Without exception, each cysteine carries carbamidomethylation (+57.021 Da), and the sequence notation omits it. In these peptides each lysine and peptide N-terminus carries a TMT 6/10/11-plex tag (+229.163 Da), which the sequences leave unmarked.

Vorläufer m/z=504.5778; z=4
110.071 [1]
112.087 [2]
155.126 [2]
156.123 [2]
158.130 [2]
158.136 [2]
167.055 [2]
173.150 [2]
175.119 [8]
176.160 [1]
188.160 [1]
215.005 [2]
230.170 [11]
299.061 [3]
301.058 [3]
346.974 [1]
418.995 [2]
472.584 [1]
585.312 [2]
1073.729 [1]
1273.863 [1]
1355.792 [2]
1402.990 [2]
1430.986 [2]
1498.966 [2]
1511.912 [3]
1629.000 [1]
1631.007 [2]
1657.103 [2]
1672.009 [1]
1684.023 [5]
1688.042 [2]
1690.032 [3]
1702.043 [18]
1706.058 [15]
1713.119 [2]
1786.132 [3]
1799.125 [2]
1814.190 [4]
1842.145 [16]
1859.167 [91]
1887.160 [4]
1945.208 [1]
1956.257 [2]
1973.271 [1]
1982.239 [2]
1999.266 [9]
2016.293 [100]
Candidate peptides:
  KKEKPQGQR: fairly high
Formula: C78[13C]16H163N21[15N]4O22
Monoisotopic mass: 2014.2823 Da
Precursor error: -0.1 ppm
Backbone bonds with an ion: 4 of 8
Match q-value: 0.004
Organism: Homo sapiens
Neutral mass: 2014.282 Da
Order not fixed by the main ion series: K1-E3, P5-G7
Fragment matches: imm R-NH3 at 112.087; y1+ at 175.119; whole tag at 230.170; y5+ at 585.312; b3+ at 1073.729; a4+ at 1402.990; b4+ at 1430.986; b7+ at 1713.119

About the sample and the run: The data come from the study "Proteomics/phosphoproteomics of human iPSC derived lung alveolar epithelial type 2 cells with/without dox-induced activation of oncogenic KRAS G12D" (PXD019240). Sample organism: Homo sapiens. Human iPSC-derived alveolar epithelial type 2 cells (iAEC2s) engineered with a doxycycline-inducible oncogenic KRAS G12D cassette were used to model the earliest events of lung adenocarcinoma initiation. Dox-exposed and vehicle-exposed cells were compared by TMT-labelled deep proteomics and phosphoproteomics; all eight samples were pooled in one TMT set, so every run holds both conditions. Experimental condition: strain: iPSC line with NKX2-1 GFP and SFTPC tdTomato reporters; material: iPSC-derived alveolar epithelial type 2 cells; genotype: doxycycline-inducible KRAS G12D in AAVS1; extract: phosphopeptide enrichment; tmt mix: doxycycline vs vehicle. Protease used: trypsin. Data acquired on Q Exactive HF-X. Charge deconvolution was applied to those fragments whose charge was readable.